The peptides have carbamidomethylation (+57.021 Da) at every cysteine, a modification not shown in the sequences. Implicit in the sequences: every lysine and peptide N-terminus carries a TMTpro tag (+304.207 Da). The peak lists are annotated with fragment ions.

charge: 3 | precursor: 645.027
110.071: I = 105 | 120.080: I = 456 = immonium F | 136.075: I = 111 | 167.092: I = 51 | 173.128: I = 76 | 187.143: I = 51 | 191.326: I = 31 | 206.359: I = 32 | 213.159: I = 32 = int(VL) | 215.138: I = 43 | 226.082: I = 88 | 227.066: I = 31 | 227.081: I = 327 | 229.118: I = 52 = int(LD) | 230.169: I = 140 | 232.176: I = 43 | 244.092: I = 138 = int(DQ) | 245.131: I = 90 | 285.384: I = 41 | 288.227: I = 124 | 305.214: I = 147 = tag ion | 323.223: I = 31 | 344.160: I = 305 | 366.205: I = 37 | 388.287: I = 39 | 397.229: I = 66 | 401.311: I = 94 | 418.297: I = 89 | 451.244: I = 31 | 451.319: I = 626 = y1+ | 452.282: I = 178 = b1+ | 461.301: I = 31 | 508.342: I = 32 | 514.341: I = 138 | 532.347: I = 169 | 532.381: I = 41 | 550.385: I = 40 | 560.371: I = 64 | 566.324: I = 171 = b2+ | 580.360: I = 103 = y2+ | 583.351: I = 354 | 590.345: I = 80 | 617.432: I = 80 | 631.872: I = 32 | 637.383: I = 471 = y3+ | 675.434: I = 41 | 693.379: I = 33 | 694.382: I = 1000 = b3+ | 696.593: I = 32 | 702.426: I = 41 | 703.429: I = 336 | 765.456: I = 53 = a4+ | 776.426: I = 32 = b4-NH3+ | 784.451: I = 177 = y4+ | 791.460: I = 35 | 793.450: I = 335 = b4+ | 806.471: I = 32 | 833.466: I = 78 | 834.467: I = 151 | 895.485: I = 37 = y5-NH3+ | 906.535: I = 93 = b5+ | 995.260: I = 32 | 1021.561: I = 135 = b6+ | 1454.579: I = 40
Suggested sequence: FNQVLDQFGEK (firm)
Matched intensity: 52%
Bond coverage: 10 of 10
Protein's organism: Rattus norvegicus

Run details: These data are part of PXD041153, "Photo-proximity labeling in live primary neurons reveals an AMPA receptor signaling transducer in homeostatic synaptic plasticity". Sample origin: Rattus norvegicus. Photo-proximity labeling with antibody-conjugated flavin photocatalysts was used in live primary rat neurons to biotinylate and recover proteins near the GluA1 subunit of AMPA receptors. Enriched proteins were quantified by TMT multiplexed proteomics to find interactors, leading to a calcium sensor involved in homeostatic plasticity. Conditions of this sample: material: primary neurons. The protein sample was treated with trypsin for digestion. Which instrument? Orbitrap Exploris 480. Processing: isotope clusters collapsed and converted to charge 1; other peaks left as measured.